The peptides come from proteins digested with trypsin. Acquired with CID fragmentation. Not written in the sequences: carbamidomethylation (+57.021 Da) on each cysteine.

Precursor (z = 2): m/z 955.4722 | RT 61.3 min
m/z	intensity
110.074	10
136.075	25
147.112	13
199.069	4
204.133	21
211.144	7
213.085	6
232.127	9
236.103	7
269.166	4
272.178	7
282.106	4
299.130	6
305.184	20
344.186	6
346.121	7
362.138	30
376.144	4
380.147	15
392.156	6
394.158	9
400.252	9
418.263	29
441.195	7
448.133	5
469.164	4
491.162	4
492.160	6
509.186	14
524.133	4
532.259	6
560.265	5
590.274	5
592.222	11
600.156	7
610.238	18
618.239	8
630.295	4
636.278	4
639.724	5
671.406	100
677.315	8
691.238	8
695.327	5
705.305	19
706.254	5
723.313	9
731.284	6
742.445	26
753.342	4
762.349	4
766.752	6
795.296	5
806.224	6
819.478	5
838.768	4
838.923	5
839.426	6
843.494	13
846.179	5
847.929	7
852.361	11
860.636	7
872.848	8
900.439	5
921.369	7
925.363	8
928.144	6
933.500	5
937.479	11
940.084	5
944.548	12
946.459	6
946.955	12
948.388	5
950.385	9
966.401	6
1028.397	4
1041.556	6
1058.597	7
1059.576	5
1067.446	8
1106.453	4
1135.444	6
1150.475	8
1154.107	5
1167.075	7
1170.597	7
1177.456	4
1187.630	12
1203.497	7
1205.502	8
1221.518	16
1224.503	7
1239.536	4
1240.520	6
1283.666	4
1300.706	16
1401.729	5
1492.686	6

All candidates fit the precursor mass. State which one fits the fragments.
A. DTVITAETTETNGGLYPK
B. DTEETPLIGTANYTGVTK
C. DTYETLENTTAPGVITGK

Option C.

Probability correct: 99%
Identified fragments:
- immonium Y, 136.075
- y_1, 147.112
- b_2-H2O, 199.069
- y_2, 204.133
- y_3, 305.184
- b_3-H2O, 362.138
- b_3, 380.147
- internal-TYE, 394.158
- y_4-H2O, 400.252
- y_4, 418.263
- b_4, 509.186
- b_5-H2O, 592.222
- b_5, 610.238
- y_7, 671.406
- a_6, 695.327
- b_6-H2O, 705.305
- b_6, 723.313
- y_8, 742.445
- y_16-NH3^2, 838.923
- y_16-NH3^2 M+1, 839.426
- y_9, 843.494
- b_7, 852.361
- y_10, 944.548
- prec-H2O^2, 946.459
- prec-NH3^2, 946.955
- b_8-H2O, 948.388
- b_8, 966.401
- y_11-NH3, 1041.556
- y_11, 1058.597
- b_9, 1067.446
- b_10-H2O, 1150.475
- y_12-NH3, 1170.597
- y_12, 1187.630
- b_11-H2O, 1221.518
- b_11, 1239.536
- y_13-NH3, 1283.666
- y_13, 1300.706
- b_14, 1492.686